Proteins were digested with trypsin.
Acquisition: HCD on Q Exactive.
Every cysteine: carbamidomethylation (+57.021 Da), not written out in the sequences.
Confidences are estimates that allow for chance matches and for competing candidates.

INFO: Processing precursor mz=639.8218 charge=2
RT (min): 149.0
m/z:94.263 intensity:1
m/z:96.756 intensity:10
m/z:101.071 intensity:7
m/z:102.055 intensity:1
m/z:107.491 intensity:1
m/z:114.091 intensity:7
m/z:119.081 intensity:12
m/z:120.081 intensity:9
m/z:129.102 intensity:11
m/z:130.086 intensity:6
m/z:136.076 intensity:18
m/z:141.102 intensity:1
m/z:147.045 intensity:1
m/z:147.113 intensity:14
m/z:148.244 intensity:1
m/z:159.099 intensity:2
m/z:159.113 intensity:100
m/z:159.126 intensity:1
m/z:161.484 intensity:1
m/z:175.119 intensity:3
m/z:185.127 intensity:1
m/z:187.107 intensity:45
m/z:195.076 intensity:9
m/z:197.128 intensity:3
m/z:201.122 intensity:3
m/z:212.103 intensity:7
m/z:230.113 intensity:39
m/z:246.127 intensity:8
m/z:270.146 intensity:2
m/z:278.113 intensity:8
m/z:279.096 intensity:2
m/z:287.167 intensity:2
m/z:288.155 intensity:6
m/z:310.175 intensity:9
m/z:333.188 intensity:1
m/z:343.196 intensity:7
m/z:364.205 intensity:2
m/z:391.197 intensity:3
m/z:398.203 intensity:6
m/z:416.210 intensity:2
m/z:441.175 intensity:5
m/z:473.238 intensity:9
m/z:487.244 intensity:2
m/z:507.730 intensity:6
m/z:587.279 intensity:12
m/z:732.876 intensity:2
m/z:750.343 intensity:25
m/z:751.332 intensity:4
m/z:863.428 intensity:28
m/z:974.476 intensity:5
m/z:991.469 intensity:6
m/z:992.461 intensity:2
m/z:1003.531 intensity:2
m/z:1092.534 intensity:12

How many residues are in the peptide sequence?
10 residues long.

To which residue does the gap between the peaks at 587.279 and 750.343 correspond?
Peak-to-peak difference 163.064; matches tyrosine (Y), residue mass 163.063.

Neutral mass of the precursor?
From (m/z − 1.00728) × 2 we get 1277.629 Da.

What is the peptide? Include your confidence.
SVTQIYNYYK (prob. 0.99)

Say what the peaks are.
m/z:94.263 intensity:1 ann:?
m/z:96.756 intensity:10 ann:?
m/z:101.071 intensity:7 ann:immonium Q
m/z:102.055 intensity:1 ann:?
m/z:107.491 intensity:1 ann:?
m/z:114.091 intensity:7 ann:?
m/z:119.081 intensity:12 ann:?
m/z:120.081 intensity:9 ann:?
m/z:129.102 intensity:11 ann:y1-H2O
m/z:130.086 intensity:6 ann:y1-NH3
m/z:136.076 intensity:18 ann:immonium Y
m/z:141.102 intensity:1 ann:?
m/z:147.045 intensity:1 ann:?
m/z:147.113 intensity:14 ann:y1
m/z:148.244 intensity:1 ann:?
m/z:159.099 intensity:2 ann:?
m/z:159.113 intensity:100 ann:a2
m/z:159.126 intensity:1 ann:?
m/z:161.484 intensity:1 ann:?
m/z:175.119 intensity:3 ann:?
m/z:185.127 intensity:1 ann:?
m/z:187.107 intensity:45 ann:b2
m/z:195.076 intensity:9 ann:?
m/z:197.128 intensity:3 ann:?
m/z:201.122 intensity:3 ann:internal-VT
m/z:212.103 intensity:7 ann:internal-TQ-H2O
m/z:230.113 intensity:39 ann:internal-TQ
m/z:246.127 intensity:8 ann:?
m/z:270.146 intensity:2 ann:b3-H2O
m/z:278.113 intensity:8 ann:internal-YN
m/z:279.096 intensity:2 ann:?
m/z:287.167 intensity:2 ann:?
m/z:288.155 intensity:6 ann:b3
m/z:310.175 intensity:9 ann:y2
m/z:333.188 intensity:1 ann:?
m/z:343.196 intensity:7 ann:internal-TQI
m/z:364.205 intensity:2 ann:?
m/z:391.197 intensity:3 ann:internal-IYN
m/z:398.203 intensity:6 ann:b4-H2O
m/z:416.210 intensity:2 ann:b4
m/z:441.175 intensity:5 ann:internal-YNY
m/z:473.238 intensity:9 ann:y3
m/z:487.244 intensity:2 ann:?
m/z:507.730 intensity:6 ann:?
m/z:587.279 intensity:12 ann:y4
m/z:732.876 intensity:2 ann:?
m/z:750.343 intensity:25 ann:y5
m/z:751.332 intensity:4 ann:?
m/z:863.428 intensity:28 ann:y6
m/z:974.476 intensity:5 ann:?
m/z:991.469 intensity:6 ann:?
m/z:992.461 intensity:2 ann:?
m/z:1003.531 intensity:2 ann:?
m/z:1092.534 intensity:12 ann:y8

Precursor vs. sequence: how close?
m/z (calc) = 639.8219; error = -0.1 ppm.